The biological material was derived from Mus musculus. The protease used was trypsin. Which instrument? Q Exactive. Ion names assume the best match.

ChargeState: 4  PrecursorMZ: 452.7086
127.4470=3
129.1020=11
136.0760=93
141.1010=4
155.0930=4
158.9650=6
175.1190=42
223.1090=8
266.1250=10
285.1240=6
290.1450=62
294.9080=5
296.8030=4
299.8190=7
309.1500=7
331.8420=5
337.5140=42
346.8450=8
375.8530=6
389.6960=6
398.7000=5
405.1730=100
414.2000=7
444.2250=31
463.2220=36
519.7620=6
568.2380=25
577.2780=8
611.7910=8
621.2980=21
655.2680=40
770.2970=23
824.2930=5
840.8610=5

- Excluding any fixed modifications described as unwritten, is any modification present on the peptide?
  None.

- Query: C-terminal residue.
  Arginine, i.e. R.

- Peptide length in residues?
  Peptide length = 14 residues.

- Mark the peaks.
  imm. Y = 136.0760 | y1 = 175.1190 | b2 = 266.1250 | y2 = 290.1450 | b7+++ = 309.1500 | b8+++ = 346.8450 | b6-H2O++ = 389.6960 | b6++ = 398.7000 | y3 = 405.1730 | b10+++ = 414.2000 | b7++ = 463.2220 | b8++ = 519.7620 | y4 = 568.2380 | b9++ = 577.2780 | b10-H2O++ = 611.7910 | y5 = 655.2680 | y6 = 770.2970

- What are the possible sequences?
  - HQQHKHEIDSYDDR, 0.99